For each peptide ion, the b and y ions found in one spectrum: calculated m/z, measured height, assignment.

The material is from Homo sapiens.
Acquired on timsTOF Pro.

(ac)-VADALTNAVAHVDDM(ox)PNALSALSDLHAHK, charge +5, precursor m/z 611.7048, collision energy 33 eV
Mz=1262.685, intensity=39, id=y12
Mz=1105.564, intensity=19, id=b11
Mz=1078.564, intensity=35, id=y10
Mz=991.532, intensity=49, id=y9
Mz=975.473, intensity=32, id=y18^2+
Mz=920.495, intensity=11, id=y8
Mz=807.411, intensity=38, id=y7
Mz=720.379, intensity=31, id=y6
Mz=605.352, intensity=49, id=y5
Mz=596.328, intensity=27, id=y11^2+
Mz=553.285, intensity=79, id=b11^2+
Mz=492.268, intensity=100, id=y4
Mz=355.209, intensity=50, id=y3
Mz=284.172, intensity=56, id=y2

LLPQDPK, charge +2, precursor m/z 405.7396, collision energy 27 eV
Mz=697.388, intensity=35, id=y6
Mz=584.304, intensity=89, id=y5
Mz=487.251, intensity=48, id=y4
Mz=359.193, intensity=100, id=y3
Mz=244.166, intensity=80, id=y2

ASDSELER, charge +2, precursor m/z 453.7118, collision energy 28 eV
Mz=835.379, intensity=78, id=y7
Mz=748.347, intensity=63, id=y6
Mz=633.320, intensity=100, id=y5
Mz=603.262, intensity=56, id=b6
Mz=546.288, intensity=37, id=y4
Mz=417.246, intensity=50, id=y3

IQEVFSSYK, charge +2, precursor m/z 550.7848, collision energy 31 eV
Mz=987.478, intensity=41, id=y8
Mz=954.457, intensity=47, id=b8
Mz=859.420, intensity=41, id=y7
Mz=730.377, intensity=41, id=y6
Mz=631.309, intensity=92, id=y5
Mz=484.240, intensity=63, id=y4
Mz=371.193, intensity=63, id=b3
Mz=310.176, intensity=100, id=y2
Mz=242.150, intensity=60, id=b2

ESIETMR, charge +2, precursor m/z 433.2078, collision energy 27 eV
Mz=736.366, intensity=79, id=y6
Mz=649.334, intensity=100, id=y5
Mz=536.250, intensity=55, id=y4
Mz=407.207, intensity=30, id=y3
Mz=306.159, intensity=78, id=y2

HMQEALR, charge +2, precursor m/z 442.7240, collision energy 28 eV
Mz=747.382, intensity=100, id=y6
Mz=710.329, intensity=55, id=b6
Mz=616.341, intensity=57, id=y5
Mz=526.208, intensity=68, id=b4
Mz=488.283, intensity=27, id=y4
Mz=397.165, intensity=66, id=b3
Mz=359.240, intensity=60, id=y3
Mz=269.107, intensity=91, id=b2

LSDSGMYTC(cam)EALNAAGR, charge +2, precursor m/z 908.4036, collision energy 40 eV
Mz=1225.563, intensity=76, id=y11
Mz=1144.429, intensity=68, id=b10
Mz=1062.500, intensity=42, id=y10
Mz=961.452, intensity=55, id=y9
Mz=855.355, intensity=39, id=b8
Mz=801.421, intensity=16, id=y8
Mz=754.308, intensity=61, id=b7
Mz=672.379, intensity=71, id=y7
Mz=601.342, intensity=58, id=y6
Mz=591.244, intensity=55, id=b6
Mz=488.258, intensity=100, id=y5
Mz=374.215, intensity=59, id=y4
Mz=303.178, intensity=71, id=y3

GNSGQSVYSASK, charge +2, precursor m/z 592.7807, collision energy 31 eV
Mz=1013.490, intensity=44, id=y10
Mz=926.458, intensity=61, id=y9
Mz=741.378, intensity=38, id=y7
Mz=654.346, intensity=16, id=y6
Mz=630.284, intensity=100, id=b7
Mz=555.277, intensity=58, id=y5
Mz=444.184, intensity=40, id=b5
Mz=392.214, intensity=76, id=y4
Mz=305.182, intensity=78, id=y3